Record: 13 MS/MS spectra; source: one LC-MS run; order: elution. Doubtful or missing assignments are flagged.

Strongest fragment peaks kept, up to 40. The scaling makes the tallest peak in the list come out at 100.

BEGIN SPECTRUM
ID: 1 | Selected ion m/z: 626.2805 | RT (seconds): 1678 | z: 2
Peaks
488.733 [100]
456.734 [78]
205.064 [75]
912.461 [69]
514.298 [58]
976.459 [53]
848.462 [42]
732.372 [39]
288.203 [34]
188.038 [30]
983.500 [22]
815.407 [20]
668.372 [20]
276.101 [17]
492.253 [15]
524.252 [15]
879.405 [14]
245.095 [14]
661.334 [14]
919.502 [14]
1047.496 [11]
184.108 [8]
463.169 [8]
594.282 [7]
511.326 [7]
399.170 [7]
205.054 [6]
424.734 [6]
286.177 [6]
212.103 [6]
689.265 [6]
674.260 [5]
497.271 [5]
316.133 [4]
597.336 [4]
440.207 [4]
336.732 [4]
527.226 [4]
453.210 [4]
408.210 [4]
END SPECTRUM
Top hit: GM(+15.99)APM(+31.99)AMPELR - possible, 55%; alternatively GM(+15.99)APMAM(+31.99)PELR - unlikely, 30%
Species: Chlorobaculum tepidum
Peak assignments, taking the likeliest candidate:
mz,ion
288.203,y2
514.298,y4
879.405,y7
440.207,y7 2+
976.459,y8
488.733,y8 2+
1047.496,y9
524.252,y9 2+
205.064,b2
276.101,b3
497.271,y4-NH3
212.103,b3-CH4SO
674.260,b7-CH4SO
594.282,precursor-CH4SO 2+
316.133,M(+15.99)AP internal
463.169,PM(+31.99)AM internal
689.265,PM(+31.99)AMPE internal

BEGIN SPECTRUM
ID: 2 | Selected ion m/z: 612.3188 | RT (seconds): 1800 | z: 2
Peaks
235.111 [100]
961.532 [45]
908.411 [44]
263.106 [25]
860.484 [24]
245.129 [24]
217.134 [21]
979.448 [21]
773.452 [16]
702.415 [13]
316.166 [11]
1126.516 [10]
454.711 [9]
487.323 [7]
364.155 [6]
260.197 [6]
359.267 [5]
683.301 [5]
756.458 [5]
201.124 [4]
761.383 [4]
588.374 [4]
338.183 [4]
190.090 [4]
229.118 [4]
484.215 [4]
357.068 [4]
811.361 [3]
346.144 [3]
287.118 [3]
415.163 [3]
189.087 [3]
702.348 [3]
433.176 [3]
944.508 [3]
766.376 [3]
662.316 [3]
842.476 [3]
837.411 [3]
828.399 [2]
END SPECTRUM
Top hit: M(+31.99)VTSANTGAVLK - probable, 85%
Species: Chlorobaculum tepidum
Peak assignments:
mz,ion
260.197,y2
359.267,y3
487.323,y5
588.374,y6
702.415,y7
773.452,y8
860.484,y9
961.532,y10
263.106,b2
364.155,b3
842.476,y9-H2O
944.508,y10-NH3
346.144,b3-H2O
433.176,b4-H2O
235.111,a2
189.087,TS internal
201.124,VT internal

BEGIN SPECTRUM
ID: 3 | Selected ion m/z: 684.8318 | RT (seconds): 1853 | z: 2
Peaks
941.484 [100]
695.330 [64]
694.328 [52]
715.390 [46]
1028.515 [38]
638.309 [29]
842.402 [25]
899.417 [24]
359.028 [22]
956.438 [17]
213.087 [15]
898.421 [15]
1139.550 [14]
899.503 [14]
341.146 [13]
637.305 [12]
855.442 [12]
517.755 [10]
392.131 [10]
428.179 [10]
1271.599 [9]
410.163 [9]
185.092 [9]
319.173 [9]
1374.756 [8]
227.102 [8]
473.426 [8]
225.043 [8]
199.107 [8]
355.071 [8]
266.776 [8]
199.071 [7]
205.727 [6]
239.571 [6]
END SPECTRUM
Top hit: PDQSPEPAFQPR - probable, 90%
Species: Chlorobaculum tepidum | Peptide ends: one end was not made by the enzyme
Peak assignments:
mz,ion
715.390,y6
941.484,y8
1028.515,y9
1271.599,y11
213.087,b2
341.146,b3
428.179,b4
1139.550,y10-NH3
410.163,b4-H2O
185.092,a2
199.107,PE-CO internal
227.102,PE internal

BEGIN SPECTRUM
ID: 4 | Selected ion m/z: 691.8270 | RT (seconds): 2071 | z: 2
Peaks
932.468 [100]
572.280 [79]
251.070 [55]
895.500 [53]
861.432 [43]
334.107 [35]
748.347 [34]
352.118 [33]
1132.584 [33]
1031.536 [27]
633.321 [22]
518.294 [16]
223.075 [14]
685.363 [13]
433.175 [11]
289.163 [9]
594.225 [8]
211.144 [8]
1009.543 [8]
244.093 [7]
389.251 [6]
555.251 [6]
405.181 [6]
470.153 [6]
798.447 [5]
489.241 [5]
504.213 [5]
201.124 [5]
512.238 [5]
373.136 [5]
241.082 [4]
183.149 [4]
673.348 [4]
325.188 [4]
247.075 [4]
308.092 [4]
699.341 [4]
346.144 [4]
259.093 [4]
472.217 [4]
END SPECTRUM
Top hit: SM(+31.99)TVALDDETIR - probable, 85%
Species: Chlorobaculum tepidum
Peak assignments:
mz,ion
389.251,y3
518.294,y4
633.321,y5
748.347,y6
861.432,y7
932.468,y8
1031.536,y9
1132.584,y10
251.070,b2
352.118,b3
334.107,b3-H2O
433.175,b4-H2O
504.213,b5-H2O
223.075,a2
201.124,TV internal

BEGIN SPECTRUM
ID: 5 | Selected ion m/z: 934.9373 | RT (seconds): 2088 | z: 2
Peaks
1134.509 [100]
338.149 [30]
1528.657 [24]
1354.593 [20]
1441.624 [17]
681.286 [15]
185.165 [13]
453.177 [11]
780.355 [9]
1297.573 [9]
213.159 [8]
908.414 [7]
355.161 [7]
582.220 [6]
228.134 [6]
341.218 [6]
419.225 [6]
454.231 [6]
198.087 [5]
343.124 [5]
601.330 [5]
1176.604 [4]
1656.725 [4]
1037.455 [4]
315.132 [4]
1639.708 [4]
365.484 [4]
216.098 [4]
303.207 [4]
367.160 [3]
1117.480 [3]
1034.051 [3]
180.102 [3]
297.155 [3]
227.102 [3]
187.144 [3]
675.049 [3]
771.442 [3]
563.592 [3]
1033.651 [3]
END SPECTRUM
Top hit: LVQSSGYPEQVVEDM(+31.99)R - probable, 85%
Species: Chlorobaculum tepidum
Peak assignments:
mz,ion
338.149,y2
453.177,y3
582.220,y4
681.286,y5
780.355,y6
908.414,y7
1037.455,y8
1134.509,y9
1297.573,y10
1354.593,y11
1441.624,y12
1528.657,y13
1656.725,y14
213.159,b2
341.218,b3
1117.480,y9-NH3
185.165,a2
198.087,QS-H2O internal
216.098,QS internal
227.102,PE internal
228.134,VQ internal
355.161,PEQ internal
454.231,PEQV internal

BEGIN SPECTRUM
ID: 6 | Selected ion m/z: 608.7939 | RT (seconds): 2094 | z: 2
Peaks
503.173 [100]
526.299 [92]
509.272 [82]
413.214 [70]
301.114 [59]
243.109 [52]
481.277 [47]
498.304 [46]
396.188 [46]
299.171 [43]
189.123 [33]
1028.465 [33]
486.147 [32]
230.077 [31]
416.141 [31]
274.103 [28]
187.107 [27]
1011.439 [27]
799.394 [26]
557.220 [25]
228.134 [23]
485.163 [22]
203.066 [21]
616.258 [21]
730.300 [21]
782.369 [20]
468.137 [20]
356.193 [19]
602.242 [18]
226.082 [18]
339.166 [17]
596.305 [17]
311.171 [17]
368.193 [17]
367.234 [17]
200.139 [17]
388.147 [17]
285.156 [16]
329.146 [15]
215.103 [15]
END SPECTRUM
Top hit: GLQNISDANDVA - probable, 85%
Species: Chlorobaculum tepidum | Peptide ends: one end was not made by the enzyme
Peak assignments:
mz,ion
189.123,y2
299.171,b3
413.214,b4
526.299,b5
799.394,b8
1028.465,b10
396.188,b4-NH3
509.272,b5-NH3
596.305,b6-NH3
782.369,b8-NH3
1011.439,b10-NH3
498.304,a5
274.103,SDA internal
301.114,DAN internal
329.146,NDV internal
356.193,LQN internal
388.147,SDAN internal
416.141,DAND internal

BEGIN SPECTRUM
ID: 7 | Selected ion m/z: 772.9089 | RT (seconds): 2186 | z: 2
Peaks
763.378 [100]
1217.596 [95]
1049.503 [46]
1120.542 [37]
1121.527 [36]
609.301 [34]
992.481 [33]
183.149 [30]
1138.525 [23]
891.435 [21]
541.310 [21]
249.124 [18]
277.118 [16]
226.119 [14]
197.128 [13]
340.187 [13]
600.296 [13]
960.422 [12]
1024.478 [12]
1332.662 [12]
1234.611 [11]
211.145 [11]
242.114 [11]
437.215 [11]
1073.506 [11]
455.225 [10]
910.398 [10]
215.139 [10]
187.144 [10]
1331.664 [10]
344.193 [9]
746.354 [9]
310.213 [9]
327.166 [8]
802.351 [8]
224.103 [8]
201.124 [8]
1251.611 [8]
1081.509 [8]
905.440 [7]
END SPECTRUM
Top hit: LTIPAGTQPNTM(+31.99)LR - probable, 85%
Species: Chlorobaculum tepidum
Peak assignments:
mz,ion
763.378,y6
891.435,y7
992.481,y8
1049.503,y9
1120.542,y10
1217.596,y11
609.301,y11 2+
215.139,b2
746.354,y6-NH3
437.215,y7-H2O 2+
600.296,y11-H2O 2+
197.128,b2-H2O
310.213,b3-H2O
187.144,a2
183.149,IP-CO internal
211.145,IP internal
226.119,QP internal
327.166,TQP internal
455.225,PAGTQ internal

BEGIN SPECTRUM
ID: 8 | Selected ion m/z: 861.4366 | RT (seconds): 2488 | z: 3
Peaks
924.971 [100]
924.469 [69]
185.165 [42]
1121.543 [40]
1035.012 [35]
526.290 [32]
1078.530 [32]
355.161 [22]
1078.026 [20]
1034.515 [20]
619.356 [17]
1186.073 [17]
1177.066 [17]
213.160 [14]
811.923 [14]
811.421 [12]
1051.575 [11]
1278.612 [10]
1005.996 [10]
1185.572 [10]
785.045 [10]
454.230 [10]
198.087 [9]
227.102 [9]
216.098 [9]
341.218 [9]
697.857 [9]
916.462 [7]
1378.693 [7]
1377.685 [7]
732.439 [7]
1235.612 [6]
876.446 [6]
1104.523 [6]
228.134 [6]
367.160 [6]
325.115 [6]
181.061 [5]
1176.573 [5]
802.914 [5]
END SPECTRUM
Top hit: LVQSSGYPEQVVEDM(+31.99)RIPAYIR - probable, 85%
Species: Chlorobaculum tepidum
Peak assignments:
mz,ion
619.356,y5
732.439,y6
1051.575,y8
526.290,y8 2+
697.857,y11 2+
811.421,y13 2+
924.469,y15 2+
1005.996,y16 2+
1034.515,y17 2+
1078.026,y18 2+
1121.543,y19 2+
1185.572,y20 2+
213.160,b2
341.218,b3
1278.612,y10-NH3
1377.685,y11-NH3
802.914,y13-NH3 2+
1176.573,y20-H2O 2+
1177.066,y20-NH3 2+
185.165,a2
198.087,QS-H2O internal
216.098,QS internal
227.102,PE internal
228.134,VQ internal
355.161,PEQ internal
454.230,PEQV internal
811.923,y13 2+ iso1
924.971,y15 2+ iso1
1035.012,y17 2+ iso1
1078.530,y18 2+ iso1
1186.073,y20 2+ iso1
1378.693,y11-NH3 iso1

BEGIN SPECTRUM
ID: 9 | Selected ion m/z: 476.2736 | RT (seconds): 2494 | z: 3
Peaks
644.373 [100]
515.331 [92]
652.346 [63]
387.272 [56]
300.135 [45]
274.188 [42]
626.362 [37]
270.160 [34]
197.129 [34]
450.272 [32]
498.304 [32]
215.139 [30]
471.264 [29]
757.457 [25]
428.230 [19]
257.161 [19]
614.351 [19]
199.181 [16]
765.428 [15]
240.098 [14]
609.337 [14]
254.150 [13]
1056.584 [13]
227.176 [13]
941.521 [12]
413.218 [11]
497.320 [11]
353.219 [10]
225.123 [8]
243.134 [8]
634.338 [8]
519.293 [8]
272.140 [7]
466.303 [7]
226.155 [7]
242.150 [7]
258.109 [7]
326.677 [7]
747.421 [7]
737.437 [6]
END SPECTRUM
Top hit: EIKPW(+15.99)IEQLVR - likely, 75%
Peak assignments:
mz,ion
274.188,y2
387.272,y3
515.331,y4
644.373,y5
757.457,y6
1056.584,y8
243.134,b2
257.161,y2-NH3
497.320,y4-H2O
498.304,y4-NH3
626.362,y5-H2O
941.521,y7-H2O
471.264,y7-H2O 2+
225.123,b2-H2O
353.219,b3-H2O
450.272,b4-H2O
652.346,b5-H2O
326.677,b5-H2O 2+
765.428,b6-H2O
215.139,a2
226.155,KP internal
240.098,EQ-H2O internal
242.150,QL internal
258.109,EQ internal
272.140,PW(+15.99)-CO internal
300.135,PW(+15.99) internal
413.218,PW(+15.99)I internal
428.230,KPW(+15.99) internal

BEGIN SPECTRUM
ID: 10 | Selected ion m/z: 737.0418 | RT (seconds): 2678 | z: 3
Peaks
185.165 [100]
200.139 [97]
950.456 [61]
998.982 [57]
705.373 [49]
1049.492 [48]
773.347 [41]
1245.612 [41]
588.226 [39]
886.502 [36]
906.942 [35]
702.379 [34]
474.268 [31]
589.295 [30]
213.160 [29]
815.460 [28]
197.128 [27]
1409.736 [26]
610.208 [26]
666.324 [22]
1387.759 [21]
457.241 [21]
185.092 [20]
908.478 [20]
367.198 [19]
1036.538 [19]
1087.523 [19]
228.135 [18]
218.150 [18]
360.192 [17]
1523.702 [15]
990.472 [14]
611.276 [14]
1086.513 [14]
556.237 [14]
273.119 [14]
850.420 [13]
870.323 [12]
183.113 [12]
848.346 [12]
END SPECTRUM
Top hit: none found

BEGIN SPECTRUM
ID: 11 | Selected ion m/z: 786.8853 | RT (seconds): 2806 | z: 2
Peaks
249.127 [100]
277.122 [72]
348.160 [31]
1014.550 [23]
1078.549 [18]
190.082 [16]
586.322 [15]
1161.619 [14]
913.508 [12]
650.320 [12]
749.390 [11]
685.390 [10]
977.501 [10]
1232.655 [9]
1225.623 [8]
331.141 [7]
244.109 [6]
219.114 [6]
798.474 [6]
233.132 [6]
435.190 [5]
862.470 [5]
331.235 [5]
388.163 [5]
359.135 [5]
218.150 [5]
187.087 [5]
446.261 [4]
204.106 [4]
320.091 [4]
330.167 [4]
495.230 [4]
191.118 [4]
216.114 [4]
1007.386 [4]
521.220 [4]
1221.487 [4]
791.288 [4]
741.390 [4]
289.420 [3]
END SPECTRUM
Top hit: M(+31.99)IAFTDIVGM(+15.99)DLAK - probable, 90%
Species: Chlorobaculum tepidum
Peak assignments:
mz,ion
218.150,y2
331.235,y3
446.261,y4
650.320,y6
749.390,y7
862.470,y8
977.501,y9
1078.549,y10
1225.623,y11
277.122,b2
348.160,b3
495.230,b4
586.322,y6-CH4SO
685.390,y7-CH4SO
798.474,y8-CH4SO
913.508,y9-CH4SO
1014.550,y10-CH4SO
1161.619,y11-CH4SO
1232.655,y12-CH4SO
249.127,a2
191.118,AF-CO internal
219.114,AF internal
320.091,GM(+15.99)D internal
330.167,TDI internal
435.190,AFTD internal

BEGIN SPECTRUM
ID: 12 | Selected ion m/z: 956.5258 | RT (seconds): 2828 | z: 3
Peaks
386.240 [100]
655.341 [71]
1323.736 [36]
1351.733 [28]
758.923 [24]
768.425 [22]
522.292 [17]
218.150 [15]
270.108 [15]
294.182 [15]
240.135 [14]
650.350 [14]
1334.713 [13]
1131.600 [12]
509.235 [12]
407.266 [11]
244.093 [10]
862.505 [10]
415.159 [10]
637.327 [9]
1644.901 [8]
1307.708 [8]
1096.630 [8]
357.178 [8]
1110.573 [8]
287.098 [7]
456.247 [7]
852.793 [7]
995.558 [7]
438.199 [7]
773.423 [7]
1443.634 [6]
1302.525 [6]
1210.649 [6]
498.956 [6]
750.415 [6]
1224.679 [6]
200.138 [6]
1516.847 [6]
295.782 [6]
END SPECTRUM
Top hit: IN(+0.98)GNQSIGIRPTVPPVIDQVLPGDPAAK - likely, 75%; alternatively INGN(+0.98)QSIGIRPTVPPVIDQVLPGDPAAK - unlikely, 5%
Peak assignments, taking the likeliest candidate:
mz,ion
218.150,y2
386.240,y4
655.341,y7
768.425,y8
995.558,y10
1110.573,y11
1516.847,y15
758.923,y15 2+
1351.733,b13
773.423,b15 2+
1644.901,b16
200.138,y2-H2O
637.327,y7-H2O
750.415,y8-H2O
1334.713,b13-NH3
1323.736,a13
240.135,PAA internal
244.093,DQ internal
270.108,PGD internal
287.098,N(+0.98)GN internal
294.182,VPP internal
357.178,IDQ internal
407.266,PPVI internal
415.159,N(+0.98)GNQ internal
438.199,PGDPA internal
456.247,VIDQ internal
509.235,PGDPAA internal
522.292,PPVID internal
650.350,PPVIDQ internal

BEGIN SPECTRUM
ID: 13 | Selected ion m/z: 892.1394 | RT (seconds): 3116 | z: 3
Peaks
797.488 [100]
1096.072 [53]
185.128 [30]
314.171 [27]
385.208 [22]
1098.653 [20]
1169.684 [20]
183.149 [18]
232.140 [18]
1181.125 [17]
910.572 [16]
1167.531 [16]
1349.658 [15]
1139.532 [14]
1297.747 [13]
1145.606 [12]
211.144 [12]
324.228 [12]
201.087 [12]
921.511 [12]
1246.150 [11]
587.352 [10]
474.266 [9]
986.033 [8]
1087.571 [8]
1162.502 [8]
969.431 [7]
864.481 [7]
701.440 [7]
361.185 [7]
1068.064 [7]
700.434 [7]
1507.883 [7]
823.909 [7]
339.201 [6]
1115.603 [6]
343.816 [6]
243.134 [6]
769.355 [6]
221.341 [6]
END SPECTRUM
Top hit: ALEAVGYENPTPIQASTIPLLLEGR, carrying a sodium ion in place of a proton (+21.982 Da) at an undetermined site - probable, 90%
Species: Chlorobaculum tepidum
Peak assignments:
mz,ion
232.140,y2
361.185,y3
474.266,y4
587.352,y5
700.434,y6
797.488,y7
910.572,y8
1098.653,y10
1169.684,y11
1297.747,y12
1507.883,y14
986.033,y18 2+
1096.072,y20 2+
1145.606,y21 2+
1181.125,y22 2+
185.128,b2
314.171,b3
385.208,b4
969.431,b9
1167.531,b11
1139.532,a11
183.149,PI-CO internal
201.087,EA internal
211.144,PI internal
243.134,LE internal
324.228,IPL internal
339.201,PIQ internal

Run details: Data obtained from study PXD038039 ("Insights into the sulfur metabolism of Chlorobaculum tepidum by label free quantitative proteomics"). This sample is of Chlorobaculum tepidum TLS origin. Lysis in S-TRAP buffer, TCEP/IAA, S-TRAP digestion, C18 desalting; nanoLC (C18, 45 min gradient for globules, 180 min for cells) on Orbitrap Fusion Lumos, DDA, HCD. The sample: material: extracellular sulfur globules; time: 40 hours post incubation. Digestion enzyme: trypsin. The peptide ions were fragmented by HCD.